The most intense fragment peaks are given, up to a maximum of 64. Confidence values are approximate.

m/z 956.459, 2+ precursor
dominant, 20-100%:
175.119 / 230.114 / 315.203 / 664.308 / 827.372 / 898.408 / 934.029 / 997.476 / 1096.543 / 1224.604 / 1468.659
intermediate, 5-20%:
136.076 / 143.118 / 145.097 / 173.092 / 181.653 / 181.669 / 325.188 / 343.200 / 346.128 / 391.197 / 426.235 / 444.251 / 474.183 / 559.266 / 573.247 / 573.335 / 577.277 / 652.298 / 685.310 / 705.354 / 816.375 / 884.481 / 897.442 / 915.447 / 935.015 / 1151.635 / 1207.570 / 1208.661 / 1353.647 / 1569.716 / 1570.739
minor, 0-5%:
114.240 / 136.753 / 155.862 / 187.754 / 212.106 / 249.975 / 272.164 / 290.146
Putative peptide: TAGITDEQVVAYSWTDR [secure]
Modified residues: none
Formula: C83H126N22O30
Backbone bonds with an ion: 15 of 16
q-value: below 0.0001
From protein: Conserved protein (Rv0854, I6X9Y7)
Organism: Mycobacterium tuberculosis
Measured neutral mass: 1910.903 Da
Order taken from the database: T1-A2
Assigned peaks: 898.408 [y7]; 997.476 [y8]; 1096.543 [y9]; 230.114 [b3]; 827.372 [y6]; 664.308 [y5]; 1224.604 [y10]; 175.119 [y1]; 315.203 [a4]; 1468.659 [y12]; 1353.647 [y11]; 1569.716 [y13]; 173.092 [b2]; 915.447 [b9]; 577.277 [y4]; 816.375 [b8]; 145.097 [a2]; 559.266 [b6]; 474.183 [internal TDEQ]; 391.197 [y3]; 346.128 [internal TDE]; 1207.570 [y10-NH3]; 325.188 [b4-H2O]; 343.200 [b4]; 136.076 [imm Y]; 897.442 [b9-H2O]; 444.251 [b5]; 426.235 [b5-H2O]; 272.164 [internal GIT]; 212.106 [b3-H2O]; 290.146 [y2]

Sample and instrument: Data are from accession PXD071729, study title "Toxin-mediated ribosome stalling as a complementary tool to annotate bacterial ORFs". Source species: Mycobacterium tuberculosis H37Rv. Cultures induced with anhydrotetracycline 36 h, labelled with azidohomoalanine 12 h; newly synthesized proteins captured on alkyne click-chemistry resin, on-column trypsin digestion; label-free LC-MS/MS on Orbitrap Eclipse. Peptides were generated by digestion with trypsin. The instrument used was Orbitrap Eclipse.